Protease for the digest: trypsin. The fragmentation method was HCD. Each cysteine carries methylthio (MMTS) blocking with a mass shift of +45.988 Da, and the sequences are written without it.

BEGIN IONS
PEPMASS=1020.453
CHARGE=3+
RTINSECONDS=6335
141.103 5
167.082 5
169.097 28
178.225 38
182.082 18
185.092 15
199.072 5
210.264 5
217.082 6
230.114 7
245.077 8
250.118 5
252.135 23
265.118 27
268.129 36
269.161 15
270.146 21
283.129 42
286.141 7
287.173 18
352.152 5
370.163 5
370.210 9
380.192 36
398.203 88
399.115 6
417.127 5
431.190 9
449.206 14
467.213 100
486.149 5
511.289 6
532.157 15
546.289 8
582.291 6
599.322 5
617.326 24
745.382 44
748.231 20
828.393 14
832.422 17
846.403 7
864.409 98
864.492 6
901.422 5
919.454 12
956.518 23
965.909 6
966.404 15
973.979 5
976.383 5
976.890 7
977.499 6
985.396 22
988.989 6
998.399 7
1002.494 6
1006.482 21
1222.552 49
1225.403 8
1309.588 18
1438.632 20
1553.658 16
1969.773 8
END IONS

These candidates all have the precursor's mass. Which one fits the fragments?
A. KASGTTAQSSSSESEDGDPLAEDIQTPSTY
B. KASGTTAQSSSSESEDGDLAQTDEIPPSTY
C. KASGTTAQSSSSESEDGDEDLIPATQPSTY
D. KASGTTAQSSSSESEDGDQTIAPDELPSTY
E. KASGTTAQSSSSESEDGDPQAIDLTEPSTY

Answer: C

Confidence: 99%
Assigned peaks: 467.213 -> y4, 864.409 -> y8, 398.203 -> int. PATQ, 1222.552 -> b13, 745.382 -> b8, 283.129 -> y2, 268.129 -> int. PST-H2O, 169.097 -> int. PA, 265.118 -> y2-H2O, 617.326 -> b7, 985.396 -> b20^2, 1006.482 -> b11, 270.146 -> b3-NH3, 1438.632 -> b15, 1309.588 -> b14, 182.082 -> y1, 287.173 -> b3, 832.422 -> b9, 1553.658 -> b16, 185.092 -> int. PS, 269.161 -> b3-H2O, 449.206 -> y4-H2O, 919.454 -> b10, 245.077 -> int. ED, 1969.773 -> b20, 546.289 -> b6, 846.403 -> y8-H2O, 976.890 -> b20-NH3^2, 230.114 -> int. TQ, 286.141 -> int. PST, 582.291 -> int. PATQPS, 217.082 -> int. SE, 977.499 -> y9, 599.322 -> b7-H2O, 417.127 -> int. EDGD, 352.152 -> y3-H2O, 141.103 -> int. PA-CO, 976.383 -> b20-H2O^2, 370.163 -> y3, 167.082 -> int. PS-H2O, 199.072 -> int. SE-H2O